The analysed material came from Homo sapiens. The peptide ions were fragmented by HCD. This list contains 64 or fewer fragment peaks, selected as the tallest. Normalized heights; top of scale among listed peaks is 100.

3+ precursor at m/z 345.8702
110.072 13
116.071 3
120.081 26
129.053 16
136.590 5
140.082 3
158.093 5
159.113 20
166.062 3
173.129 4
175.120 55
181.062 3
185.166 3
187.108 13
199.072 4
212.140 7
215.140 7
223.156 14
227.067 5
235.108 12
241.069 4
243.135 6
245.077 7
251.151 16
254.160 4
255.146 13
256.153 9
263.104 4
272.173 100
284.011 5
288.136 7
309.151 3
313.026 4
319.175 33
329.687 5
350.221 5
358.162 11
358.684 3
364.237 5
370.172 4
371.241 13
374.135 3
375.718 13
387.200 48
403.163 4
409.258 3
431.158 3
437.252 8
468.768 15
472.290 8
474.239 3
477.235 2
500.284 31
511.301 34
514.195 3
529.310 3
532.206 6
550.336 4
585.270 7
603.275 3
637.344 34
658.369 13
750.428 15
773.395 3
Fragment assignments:
* 175.120 = y1 +R
* 387.200 = y3 +PD
* 500.284 = y4 +I
* 637.344 = y5 +H
* 319.175 = y5(2+)
* 750.428 = y6 +I
* 375.718 = y6(2+)
* 468.768 = y8(2+) +SV
* 187.108 = b2 +VS
* 158.093 = y1-17
* 370.172 = y3-17
* 159.113 = a2
* 350.221 = int. VIH
* 364.237 = int. IHI
* 437.252 = int. SVIH
* 110.072 = Imm-H
Peptide call: VSVIHIPDR
ID confidence: 0.75
Other candidates: VSVIHIDPR - 0.20
The peaks leave doubt about the order of one residue pair.